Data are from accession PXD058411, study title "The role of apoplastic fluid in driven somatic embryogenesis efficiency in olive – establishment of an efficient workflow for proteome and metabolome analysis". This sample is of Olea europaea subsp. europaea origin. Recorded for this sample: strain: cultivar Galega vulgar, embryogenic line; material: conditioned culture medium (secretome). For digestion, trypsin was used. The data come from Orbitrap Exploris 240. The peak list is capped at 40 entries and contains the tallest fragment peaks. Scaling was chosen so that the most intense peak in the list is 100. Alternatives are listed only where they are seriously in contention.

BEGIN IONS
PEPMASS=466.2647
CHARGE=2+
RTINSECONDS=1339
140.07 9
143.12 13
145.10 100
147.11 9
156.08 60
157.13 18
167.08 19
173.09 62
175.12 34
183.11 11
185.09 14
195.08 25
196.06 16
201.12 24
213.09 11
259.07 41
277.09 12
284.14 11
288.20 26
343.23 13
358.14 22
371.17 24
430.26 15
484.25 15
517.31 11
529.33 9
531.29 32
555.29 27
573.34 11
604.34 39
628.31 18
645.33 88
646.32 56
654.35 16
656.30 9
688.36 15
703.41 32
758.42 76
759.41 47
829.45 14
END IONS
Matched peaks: 175.12: y1; 288.20: y2; 517.31: y4; 604.34: y5; 703.41: y6; 201.12: a2
Peptide candidates:
1) EVVSTQLR [0.90]
Chemical formula: C39H70N12O14; Monoisotopic mass: 930.5134 Da; Precursor error: +1.5 ppm; Protein match: Lipid transfer vas (OLEA9_A101210, A0A8S0RKJ2); Protein positions: 60-67; Protein's organism: Olea europaea; Measured neutral mass: 930.515 Da